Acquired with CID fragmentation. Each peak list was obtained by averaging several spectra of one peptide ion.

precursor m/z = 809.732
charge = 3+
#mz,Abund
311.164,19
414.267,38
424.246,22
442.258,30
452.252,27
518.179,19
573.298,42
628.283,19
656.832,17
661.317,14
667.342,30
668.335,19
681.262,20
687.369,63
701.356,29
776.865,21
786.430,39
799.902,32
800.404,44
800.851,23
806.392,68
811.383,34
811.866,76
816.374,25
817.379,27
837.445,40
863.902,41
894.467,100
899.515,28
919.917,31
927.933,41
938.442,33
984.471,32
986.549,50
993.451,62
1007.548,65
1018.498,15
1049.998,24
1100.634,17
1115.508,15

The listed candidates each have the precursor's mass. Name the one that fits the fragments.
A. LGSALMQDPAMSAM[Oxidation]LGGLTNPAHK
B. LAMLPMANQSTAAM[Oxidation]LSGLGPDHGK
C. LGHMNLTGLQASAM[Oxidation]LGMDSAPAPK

LGSALMQDPAMSAM[Oxidation]LGGLTNPAHK, labeled A. Matches among the b and y ions: 17 for A, 0 for B and 2 for C.

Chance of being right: 95%
Peak assignments: 452.252 (y4), 667.342 (y6), 837.445 (y8), 894.467 (y9), 1007.548 (y10), 656.832 (y13++), 806.392 (y16++), 863.902 (y17++), 927.933 (y18++), 993.451 (y19++), 1049.998 (y20++), 442.258 (b5), 573.298 (b6), 701.356 (b7), 816.374 (b8), 984.471 (b10), 1115.508 (b11), 311.164 (b4-H2O), 424.246 (b5-H2O), 414.267 (a5), 668.335 (y6 M+1)